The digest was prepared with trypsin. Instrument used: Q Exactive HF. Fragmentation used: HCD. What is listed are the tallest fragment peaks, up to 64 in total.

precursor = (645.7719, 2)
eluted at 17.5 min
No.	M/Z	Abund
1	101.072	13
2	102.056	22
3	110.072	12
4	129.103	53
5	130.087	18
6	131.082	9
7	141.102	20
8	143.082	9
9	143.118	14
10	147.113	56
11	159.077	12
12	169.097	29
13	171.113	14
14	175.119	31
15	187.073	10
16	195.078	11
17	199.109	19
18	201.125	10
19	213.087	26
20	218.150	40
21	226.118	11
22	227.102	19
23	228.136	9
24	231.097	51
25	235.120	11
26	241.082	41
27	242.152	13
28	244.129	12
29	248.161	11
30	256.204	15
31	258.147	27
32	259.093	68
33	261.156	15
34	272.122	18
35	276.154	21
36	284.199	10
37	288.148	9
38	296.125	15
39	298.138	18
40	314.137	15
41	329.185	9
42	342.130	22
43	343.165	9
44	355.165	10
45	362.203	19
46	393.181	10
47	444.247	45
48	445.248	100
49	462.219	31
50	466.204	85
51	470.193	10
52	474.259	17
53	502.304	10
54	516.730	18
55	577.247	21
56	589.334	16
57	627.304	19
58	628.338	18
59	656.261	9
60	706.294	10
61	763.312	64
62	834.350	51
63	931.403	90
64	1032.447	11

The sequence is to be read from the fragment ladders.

The precursor at m/z 645.7719 with charge 2+ has a neutral mass of 1289.529 Da.

The y ladder begins at 19.018 (water plus a proton) and is read from the C-terminus:
y1 147.113: +128.095 = K
y2 276.154: +129.041 = E
y ion 462.219: +186.065 = a gap (could be W, or A + D, or E + G, in either order)
y ion 577.247: +115.028 = D
y ion 706.294: +129.047 = E
y ion 763.312: +57.018 = G
y ion 834.350: +71.038 = A
y ion 931.403: +97.053 = P
y ion 1032.447: +101.044 = T
The whole peptide (MH+) lies 258.09 above the last y ion, matching maybe E + E

What the steps support is {258.09}TPAGED{186.065}EK; they leave the rest open.

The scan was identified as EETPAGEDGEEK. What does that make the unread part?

258.09 Da is EE, whose residues add up to 258.085.
186.065 Da is GE, whose residues add up to 186.064.
The whole peptide comes to 1289.526 Da, against 1289.529 measured.

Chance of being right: 0.99
Fragment matches: 931.403 (y9), 466.204 (y9++), 259.093 (b2), 763.312 (y7), 147.113 (y1), 129.103 (y1-H2O), 834.350 (y8), 231.097 (a2), 241.082 (b2-H2O), 462.219 (y4), 169.097 (int. PA), 258.147 (y2-H2O), 342.130 (b3-H2O), 102.056 (a1), 577.247 (y5), 276.154 (y2), 141.102 (int. PA-CO), 199.109 (int. TP), 130.087 (y1-NH3), 516.730 (y10++), 171.113 (int. TP-CO), 159.077 (int. GE-CO), 226.118 (int. PAG), 1032.447 (y10), 355.165 (int. PAGE), 706.294 (y6), 187.073 (int. GE)